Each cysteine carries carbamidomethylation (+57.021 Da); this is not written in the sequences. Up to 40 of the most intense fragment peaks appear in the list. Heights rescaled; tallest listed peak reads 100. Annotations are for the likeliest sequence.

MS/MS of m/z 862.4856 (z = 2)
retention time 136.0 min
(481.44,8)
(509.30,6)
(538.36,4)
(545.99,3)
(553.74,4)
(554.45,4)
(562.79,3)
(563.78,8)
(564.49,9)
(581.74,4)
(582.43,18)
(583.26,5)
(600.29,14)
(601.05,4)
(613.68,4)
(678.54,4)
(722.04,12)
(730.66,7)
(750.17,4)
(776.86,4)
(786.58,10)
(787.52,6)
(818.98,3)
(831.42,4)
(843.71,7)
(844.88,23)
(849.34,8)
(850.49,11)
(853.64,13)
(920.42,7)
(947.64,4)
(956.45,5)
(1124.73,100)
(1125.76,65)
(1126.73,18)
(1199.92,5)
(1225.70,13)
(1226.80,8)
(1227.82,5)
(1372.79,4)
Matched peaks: 786.58: y7, 956.45: y9 +VA, 1124.73: y11 +PA, 1225.70: y12 +T, 613.68: y12(2+), 1372.79: y13 +F, 730.66: y14(2+) +S, 750.17: b7-H2O, 849.34: b8-H2O, 920.42: b9-H2O, 582.43: y5-H2O or b5-H2O, 600.29: b5 or y5, 853.64: precursor-H2O(2+), 787.52: y7 iso1, 1125.76: y11 iso1, 1226.80: y12 iso1
Best hit: TYSFTPAVASVQVLLK [good, 90%]
Modified residues: none
Elemental formula: C81H130N18O23
Backbone bonds with an ion: 6 of 15
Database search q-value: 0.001
Protein: Uncharacterized protein (ACOF00016_LOCUS8861, A0A7S3P7V3)
Stretches of unproven order: T1-Y2, P6-A7, V8-A9, S10-K16

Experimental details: Species: Amphora coffeiformis. Experimental condition: material: adhesive trail material. Proteins were proteolysed with trypsin. Low-resolution MS/MS; allow 0.5 m/z on fragment masses.